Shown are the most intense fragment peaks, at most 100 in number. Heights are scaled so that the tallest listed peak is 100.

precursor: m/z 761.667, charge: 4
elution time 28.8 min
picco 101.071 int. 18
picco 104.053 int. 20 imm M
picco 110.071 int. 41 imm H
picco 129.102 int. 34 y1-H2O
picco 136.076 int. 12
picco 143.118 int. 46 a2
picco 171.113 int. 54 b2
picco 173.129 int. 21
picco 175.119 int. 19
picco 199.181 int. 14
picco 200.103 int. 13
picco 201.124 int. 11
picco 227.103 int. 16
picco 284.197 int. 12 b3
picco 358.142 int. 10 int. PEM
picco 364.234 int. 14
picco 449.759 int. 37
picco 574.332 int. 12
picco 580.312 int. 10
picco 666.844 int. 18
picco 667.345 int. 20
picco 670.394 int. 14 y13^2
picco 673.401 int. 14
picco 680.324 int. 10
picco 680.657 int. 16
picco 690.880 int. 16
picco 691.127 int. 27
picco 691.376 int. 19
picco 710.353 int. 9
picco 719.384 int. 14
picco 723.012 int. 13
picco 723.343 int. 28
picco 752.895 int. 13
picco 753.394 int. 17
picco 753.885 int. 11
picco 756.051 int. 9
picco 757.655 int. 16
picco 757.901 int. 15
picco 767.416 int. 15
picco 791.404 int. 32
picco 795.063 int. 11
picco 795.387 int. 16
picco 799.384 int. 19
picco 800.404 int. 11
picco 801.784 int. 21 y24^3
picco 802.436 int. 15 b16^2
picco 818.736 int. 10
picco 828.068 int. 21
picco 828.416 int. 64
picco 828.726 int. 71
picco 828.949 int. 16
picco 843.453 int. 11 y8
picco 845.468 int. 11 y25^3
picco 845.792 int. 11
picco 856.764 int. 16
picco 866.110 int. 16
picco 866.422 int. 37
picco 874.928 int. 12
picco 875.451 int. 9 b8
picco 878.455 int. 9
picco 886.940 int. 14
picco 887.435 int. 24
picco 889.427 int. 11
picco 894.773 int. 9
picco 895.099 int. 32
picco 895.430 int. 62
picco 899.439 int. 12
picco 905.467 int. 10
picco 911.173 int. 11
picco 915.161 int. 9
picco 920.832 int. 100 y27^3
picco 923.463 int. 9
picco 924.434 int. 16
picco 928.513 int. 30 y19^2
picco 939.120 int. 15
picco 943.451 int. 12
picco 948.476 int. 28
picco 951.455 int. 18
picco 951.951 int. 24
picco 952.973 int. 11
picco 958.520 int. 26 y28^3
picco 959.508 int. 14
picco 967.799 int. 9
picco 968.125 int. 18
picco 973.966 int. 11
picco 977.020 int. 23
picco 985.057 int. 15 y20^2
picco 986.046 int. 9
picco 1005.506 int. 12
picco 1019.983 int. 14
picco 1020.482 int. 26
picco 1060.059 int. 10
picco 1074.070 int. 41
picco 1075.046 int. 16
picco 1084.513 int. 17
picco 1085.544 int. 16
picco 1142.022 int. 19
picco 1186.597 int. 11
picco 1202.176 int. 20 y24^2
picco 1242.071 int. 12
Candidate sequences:
1) AVLPEMPHSIISIGGTTPKTGIEAGRPVSK [highly likely]
Chemical formula: C134H227N37O41S; Calculated monoisotopic mass: 3042.6536 Da; Backbone bonds with an ion: 10 of 29; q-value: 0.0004; Precursor neutral mass: 3042.639 Da

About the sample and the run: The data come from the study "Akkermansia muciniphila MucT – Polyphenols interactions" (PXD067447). The sample analysed here came from Akkermansia muciniphila ATCC BAA-835. Conditions of this sample: strain: MucT (ATCC BAA-835); material: cells; medium: basal medium; treatment: vehicle control; time: 21 h. The protein sample was treated with trypsin for digestion. Recorded with HCD fragmentation (instrument: Orbitrap Exploris 480).